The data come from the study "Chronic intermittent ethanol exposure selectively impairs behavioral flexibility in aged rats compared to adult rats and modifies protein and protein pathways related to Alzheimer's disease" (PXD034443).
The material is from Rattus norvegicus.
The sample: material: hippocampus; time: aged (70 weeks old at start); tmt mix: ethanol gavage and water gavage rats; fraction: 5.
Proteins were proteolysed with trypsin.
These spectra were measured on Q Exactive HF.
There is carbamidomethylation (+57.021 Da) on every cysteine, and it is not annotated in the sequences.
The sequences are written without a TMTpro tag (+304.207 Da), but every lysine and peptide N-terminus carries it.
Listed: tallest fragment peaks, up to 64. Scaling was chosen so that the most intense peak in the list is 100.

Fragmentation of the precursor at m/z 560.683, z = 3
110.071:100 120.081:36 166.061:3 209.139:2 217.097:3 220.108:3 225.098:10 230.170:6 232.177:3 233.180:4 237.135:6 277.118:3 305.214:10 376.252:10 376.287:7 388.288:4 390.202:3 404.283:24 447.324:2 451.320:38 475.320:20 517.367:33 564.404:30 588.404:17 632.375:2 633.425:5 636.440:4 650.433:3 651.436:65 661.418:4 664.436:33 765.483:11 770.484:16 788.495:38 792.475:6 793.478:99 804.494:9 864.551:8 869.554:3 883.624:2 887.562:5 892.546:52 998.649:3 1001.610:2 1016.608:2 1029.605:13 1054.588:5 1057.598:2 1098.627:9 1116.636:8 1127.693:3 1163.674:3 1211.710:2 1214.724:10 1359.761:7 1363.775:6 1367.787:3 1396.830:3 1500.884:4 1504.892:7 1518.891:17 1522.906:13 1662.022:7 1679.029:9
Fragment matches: immonium H 110.071, b4 793.478, y3 651.436, b5 892.546, y1 451.320, y4 788.495, immonium F 120.081, b2 517.367, b3 664.436, y2 564.404, b1 404.283, y4-H2O 770.484, b6 1029.605, a4 765.483, tag ion 305.214, int(HS) 225.098, b7-H2O 1098.627, a5 864.551, b7 1116.636, a1 376.287, int(VH) 237.135, y3-H2O 633.425, y5 887.562, a3 636.440, y5-H2O 869.554, y7 1163.674, int(FE) 277.118, int(LFE) 390.202, y6 1016.608, a6 1001.610, b8-H2O 1211.710, int(VH-CO) 209.139
Interpretation: VLFEVHSLK
Confidence: near certain
Monoisotopic mass: 1679.0267 Da; Matched intensity: 77%; Neutral mass: 1679.027 Da